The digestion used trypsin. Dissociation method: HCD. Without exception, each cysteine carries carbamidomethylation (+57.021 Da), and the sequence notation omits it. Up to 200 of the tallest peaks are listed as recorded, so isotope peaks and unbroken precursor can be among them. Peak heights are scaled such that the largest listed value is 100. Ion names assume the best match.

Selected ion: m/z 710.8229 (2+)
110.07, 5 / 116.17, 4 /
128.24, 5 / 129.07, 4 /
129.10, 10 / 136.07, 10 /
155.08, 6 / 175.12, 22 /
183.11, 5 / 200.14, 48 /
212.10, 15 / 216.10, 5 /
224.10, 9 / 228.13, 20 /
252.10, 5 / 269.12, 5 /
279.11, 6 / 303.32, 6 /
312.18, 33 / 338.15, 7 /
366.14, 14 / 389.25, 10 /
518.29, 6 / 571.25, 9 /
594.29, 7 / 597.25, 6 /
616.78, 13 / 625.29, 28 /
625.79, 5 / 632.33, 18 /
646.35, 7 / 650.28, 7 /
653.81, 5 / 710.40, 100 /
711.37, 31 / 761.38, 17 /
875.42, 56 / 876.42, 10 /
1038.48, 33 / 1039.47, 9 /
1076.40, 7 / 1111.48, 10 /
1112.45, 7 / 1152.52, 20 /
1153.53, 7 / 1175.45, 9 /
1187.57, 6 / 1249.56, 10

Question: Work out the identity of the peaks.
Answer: y1 at 175.12, y3 at 389.25, y4 at 518.29, y5 at 632.33, y6 at 761.38, y7 at 875.42, y8 at 1038.48, y9 at 1152.52, y10 at 1249.56, y10^2 at 625.29, y11^2 at 653.81, b3 at 269.12, y10-17^2 at 616.78, b3-17 at 252.10, b4-17 at 366.14, int. GP at 155.08, int. PN at 212.10, imm(Y) at 136.07, y10^2+i at 625.79, y7+i at 876.42, y9+i at 1153.53

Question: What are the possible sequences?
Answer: NGPNYNENETIR
Estimated probability: 99%
Runners-up: none

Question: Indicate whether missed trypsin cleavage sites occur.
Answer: Missed sites: 0.

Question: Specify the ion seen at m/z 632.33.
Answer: The annotation at m/z 632.33 is y5, which stands for the last 5 residues (NETIR), charge 1+.

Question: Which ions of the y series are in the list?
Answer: y1, y3, y4, y5, y6, y7, y8, y9, y10 and y11.